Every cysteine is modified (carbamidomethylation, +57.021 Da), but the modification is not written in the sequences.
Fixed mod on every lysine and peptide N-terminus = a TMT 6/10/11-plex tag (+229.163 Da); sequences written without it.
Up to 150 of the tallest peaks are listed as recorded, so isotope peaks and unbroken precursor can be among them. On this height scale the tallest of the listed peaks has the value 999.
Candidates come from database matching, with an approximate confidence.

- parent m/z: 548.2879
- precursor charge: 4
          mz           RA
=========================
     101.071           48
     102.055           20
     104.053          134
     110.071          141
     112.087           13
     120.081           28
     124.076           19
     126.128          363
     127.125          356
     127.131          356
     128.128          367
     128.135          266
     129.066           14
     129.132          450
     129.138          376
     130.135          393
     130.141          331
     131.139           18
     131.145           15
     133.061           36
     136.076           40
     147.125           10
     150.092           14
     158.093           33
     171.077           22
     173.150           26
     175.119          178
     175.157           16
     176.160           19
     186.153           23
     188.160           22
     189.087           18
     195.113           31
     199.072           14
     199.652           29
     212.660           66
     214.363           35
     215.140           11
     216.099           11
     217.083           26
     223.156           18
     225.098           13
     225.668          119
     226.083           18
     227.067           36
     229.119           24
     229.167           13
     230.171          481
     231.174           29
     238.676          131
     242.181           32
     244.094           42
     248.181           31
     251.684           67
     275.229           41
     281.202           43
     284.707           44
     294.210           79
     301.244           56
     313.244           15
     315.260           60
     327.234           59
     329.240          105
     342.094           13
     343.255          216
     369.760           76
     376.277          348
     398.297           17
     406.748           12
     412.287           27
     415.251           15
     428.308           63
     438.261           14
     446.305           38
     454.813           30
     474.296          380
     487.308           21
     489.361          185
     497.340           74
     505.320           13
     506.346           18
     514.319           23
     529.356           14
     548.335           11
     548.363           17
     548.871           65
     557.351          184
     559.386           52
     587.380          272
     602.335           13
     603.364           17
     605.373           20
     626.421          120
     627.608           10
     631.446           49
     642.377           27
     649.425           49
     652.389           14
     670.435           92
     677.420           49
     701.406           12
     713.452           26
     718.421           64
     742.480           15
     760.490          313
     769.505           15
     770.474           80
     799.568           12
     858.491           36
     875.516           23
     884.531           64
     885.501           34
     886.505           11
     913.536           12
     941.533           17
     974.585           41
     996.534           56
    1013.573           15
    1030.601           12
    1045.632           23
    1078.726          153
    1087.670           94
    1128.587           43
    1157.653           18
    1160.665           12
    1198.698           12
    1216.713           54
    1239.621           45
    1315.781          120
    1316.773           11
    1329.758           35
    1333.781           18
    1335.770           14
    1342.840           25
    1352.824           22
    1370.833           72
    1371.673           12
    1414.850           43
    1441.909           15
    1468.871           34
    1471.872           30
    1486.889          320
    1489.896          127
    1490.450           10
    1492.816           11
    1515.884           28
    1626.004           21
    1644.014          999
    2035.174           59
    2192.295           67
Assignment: IMIMTDQDQDGSHIK (prob. 0.99)
Mass error: -0.1 ppm
Bonds covered: 12 of 14
Order not shown by the fragments: D6-Q7, D8-Q9
Assignments: 101.071 immonium Q, 104.053 immonium M, 110.071 immonium H, 126.128 reporter, 127.125 reporter, 127.131 reporter, 128.128 reporter, 128.135 reporter, 129.132 reporter, 129.138 reporter, 130.135 reporter, 130.141 reporter, 131.139 reporter, 131.145 reporter, 230.171 whole tag, 231.174 whole tag isotope, 315.260 a1, 343.255 b1, 376.277 y1, 446.305 a2, 474.296 b2, 489.361 y2, 559.386 a3, 587.380 b3, 626.421 y3, 713.452 y4, 718.421 b4, 770.474 y5, 885.501 y6, 886.505 y6 isotope, 996.534 y7-NH3, 1128.587 y8, 1239.621 y9-NH3, 1371.673 y10

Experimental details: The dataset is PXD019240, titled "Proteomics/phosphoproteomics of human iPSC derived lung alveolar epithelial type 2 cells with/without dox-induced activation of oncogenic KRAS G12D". Sample source (organism): Homo sapiens. Sample details: strain: iPSC line with NKX2-1 GFP and SFTPC tdTomato reporters; material: iPSC-derived alveolar epithelial type 2 cells; genotype: doxycycline-inducible KRAS G12D in AAVS1; extract: whole proteome; tmt mix: doxycycline vs vehicle. Proteins were digested with trypsin. The measurements were made on Q Exactive HF-X. Where isotope peaks gave a fragment's charge, it was converted to its singly charged m/z.